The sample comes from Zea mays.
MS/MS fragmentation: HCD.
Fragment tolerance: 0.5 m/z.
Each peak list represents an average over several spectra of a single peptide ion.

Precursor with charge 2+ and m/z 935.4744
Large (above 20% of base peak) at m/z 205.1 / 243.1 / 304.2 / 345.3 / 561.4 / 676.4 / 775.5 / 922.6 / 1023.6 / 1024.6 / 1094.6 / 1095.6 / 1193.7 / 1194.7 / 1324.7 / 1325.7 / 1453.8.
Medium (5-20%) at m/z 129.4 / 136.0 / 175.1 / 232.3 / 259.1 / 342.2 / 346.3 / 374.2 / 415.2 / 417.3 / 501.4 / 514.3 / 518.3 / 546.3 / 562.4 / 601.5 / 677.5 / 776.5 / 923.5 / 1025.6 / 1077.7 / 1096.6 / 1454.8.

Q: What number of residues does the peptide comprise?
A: It contains 17 residues.

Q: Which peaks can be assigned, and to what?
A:
y_1 175.1
y_2 232.3
y_3 345.3
y_5 561.4
y_6 676.4
y_7 775.5
y_8 922.6
y_9 1023.6
y_10 1094.6
y_11 1193.7
y_12 1324.7
y_13 1453.8
b_2 205.1
b_3 304.2
b_4 417.3
b_5 546.3
b_7 776.5
a_5 518.3
b_10-18 or y_10-17 1077.7
y_5 isotope 562.4
y_8 isotope 923.5
y_9 isotope 1024.6
y_12 isotope 1325.7
y_13 isotope 1454.8

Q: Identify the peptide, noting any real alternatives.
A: FGVLEMVATFVDTDIGR
Probability: 0.99

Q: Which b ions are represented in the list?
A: b2, b3, b4, b5 and b7.

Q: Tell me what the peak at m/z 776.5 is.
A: The peak at m/z 776.5 is the ion b_7, which here means the first 7 residues (FGVLEMV), charge 1+.